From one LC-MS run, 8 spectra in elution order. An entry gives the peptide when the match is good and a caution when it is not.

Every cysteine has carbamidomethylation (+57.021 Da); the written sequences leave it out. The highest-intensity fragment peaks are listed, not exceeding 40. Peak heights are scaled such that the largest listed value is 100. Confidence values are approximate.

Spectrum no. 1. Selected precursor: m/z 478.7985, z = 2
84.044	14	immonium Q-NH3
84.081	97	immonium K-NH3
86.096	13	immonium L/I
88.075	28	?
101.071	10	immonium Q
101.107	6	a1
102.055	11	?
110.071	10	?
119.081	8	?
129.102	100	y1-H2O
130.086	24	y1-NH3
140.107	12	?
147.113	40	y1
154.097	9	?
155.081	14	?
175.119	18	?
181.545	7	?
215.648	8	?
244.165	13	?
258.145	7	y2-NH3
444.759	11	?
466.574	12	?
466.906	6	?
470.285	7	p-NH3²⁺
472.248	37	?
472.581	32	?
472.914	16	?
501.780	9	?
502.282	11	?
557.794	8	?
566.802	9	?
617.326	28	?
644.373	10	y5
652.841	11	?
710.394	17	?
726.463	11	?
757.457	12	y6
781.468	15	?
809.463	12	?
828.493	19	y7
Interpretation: KAINK[Propionyl]AQK
Reliability: good
Intensity explained: 48%

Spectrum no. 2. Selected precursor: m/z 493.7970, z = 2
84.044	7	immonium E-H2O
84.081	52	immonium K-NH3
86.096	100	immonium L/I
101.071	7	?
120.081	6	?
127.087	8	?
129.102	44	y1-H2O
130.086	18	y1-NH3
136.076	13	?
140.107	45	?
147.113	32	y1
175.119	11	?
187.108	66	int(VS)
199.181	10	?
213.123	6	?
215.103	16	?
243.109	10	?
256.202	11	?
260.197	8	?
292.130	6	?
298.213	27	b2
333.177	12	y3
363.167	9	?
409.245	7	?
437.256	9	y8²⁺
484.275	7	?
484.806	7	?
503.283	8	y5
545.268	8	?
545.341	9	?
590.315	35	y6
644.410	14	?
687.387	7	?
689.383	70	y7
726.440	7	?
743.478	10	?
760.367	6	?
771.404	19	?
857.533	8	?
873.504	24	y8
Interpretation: IK[Propionyl]VSGLGEK
Reliability: good
Intensity explained: 65%

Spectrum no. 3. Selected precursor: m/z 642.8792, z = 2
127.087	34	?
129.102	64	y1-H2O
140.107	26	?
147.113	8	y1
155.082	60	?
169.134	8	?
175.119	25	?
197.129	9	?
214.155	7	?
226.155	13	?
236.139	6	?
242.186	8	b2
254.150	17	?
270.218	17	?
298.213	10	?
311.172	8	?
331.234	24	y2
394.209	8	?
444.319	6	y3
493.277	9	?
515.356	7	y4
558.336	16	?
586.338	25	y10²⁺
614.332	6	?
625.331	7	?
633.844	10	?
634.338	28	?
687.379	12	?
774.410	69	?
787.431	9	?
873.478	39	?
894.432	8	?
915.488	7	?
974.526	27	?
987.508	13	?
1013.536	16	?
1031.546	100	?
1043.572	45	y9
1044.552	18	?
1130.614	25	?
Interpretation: LKGDDLQAIK[Propionyl]K
Reliability: good
Intensity explained: 22%

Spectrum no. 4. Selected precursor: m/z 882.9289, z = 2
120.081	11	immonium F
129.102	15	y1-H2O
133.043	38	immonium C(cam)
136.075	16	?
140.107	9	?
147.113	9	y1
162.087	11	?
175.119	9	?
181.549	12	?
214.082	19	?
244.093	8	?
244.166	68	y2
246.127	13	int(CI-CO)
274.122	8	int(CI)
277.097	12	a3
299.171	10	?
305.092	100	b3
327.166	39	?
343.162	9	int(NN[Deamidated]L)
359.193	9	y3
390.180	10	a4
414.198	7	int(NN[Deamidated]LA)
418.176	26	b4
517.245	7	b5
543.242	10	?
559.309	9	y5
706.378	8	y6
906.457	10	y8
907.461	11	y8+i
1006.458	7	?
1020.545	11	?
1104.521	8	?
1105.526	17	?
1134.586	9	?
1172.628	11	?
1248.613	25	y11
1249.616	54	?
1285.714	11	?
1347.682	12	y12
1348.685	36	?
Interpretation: SGCIVNN[Deamidated]LAEFTVDPK
Reliability: fair
Not ruled out: SGCIVN[Deamidated]NLAEFTVDPK (speculative)
Same sequence; the site is what is uncertain.

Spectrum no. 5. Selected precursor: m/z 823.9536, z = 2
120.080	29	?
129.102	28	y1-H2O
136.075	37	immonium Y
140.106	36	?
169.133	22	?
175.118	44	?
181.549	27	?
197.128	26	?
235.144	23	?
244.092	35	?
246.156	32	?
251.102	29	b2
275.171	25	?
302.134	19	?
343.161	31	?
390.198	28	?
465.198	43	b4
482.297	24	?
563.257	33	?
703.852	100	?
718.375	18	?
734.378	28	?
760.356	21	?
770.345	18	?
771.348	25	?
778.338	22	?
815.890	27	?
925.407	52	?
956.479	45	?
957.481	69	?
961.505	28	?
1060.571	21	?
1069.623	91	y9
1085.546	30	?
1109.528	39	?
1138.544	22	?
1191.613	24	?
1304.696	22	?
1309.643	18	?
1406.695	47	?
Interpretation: YSVDIPLDK[Propionyl]TVVNK
Reliability: tentative

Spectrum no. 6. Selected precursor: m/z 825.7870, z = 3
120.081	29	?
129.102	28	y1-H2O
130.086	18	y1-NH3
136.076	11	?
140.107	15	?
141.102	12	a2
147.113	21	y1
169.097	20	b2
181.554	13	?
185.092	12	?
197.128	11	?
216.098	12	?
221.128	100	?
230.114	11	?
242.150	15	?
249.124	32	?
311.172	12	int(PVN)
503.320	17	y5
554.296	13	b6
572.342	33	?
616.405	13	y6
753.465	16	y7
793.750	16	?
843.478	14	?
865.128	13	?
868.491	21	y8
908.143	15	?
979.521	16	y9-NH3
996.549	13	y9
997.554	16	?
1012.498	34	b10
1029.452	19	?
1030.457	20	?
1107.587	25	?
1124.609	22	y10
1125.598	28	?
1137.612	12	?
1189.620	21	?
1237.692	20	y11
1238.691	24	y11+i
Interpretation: APVNTAELTDLLIQQN[Deamidated]HIGSVIK
Reliability: firm
Intensity explained: 39%

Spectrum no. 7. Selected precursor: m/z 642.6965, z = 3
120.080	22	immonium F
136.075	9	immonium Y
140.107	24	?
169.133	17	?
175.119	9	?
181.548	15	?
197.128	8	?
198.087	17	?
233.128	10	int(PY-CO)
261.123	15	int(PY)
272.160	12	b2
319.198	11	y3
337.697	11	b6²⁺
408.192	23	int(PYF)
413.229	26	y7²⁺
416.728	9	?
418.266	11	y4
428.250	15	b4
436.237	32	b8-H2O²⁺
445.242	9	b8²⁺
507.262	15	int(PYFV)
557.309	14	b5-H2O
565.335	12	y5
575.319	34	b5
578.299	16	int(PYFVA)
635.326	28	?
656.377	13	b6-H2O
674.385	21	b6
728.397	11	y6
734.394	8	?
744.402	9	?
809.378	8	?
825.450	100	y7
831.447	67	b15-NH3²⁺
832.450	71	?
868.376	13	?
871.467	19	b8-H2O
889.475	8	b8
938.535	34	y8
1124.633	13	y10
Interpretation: SK[Propionyl]GVFVQSVLPYFVATK
Reliability: fair

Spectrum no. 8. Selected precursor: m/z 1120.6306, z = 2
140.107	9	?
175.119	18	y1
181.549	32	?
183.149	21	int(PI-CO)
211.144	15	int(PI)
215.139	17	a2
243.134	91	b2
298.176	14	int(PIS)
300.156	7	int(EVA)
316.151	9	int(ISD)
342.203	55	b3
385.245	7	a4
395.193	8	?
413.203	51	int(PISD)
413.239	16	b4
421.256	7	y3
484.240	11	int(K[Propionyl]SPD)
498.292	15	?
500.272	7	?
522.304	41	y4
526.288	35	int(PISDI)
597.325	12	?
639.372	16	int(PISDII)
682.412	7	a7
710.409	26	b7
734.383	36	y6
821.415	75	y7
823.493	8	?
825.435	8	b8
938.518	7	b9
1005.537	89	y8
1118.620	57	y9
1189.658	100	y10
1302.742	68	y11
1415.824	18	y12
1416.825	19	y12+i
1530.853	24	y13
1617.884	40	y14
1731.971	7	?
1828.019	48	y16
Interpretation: LEVAPISDIIAIK[Propionyl]SPDTFVR
Reliability: good
Intensity explained: 91%

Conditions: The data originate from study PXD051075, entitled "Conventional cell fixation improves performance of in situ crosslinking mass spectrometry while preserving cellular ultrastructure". Species listed for the study: Escherichia coli and Homo sapiens. Sample details: strain: A549; material: cells; treatment: no fixation; dose: 1 mM labeling reagent; time: 30 min labeling; medium: Ham's F-12K with 10% FBS. Proteins were digested with trypsin. These are HCD spectra acquired on Orbitrap Eclipse.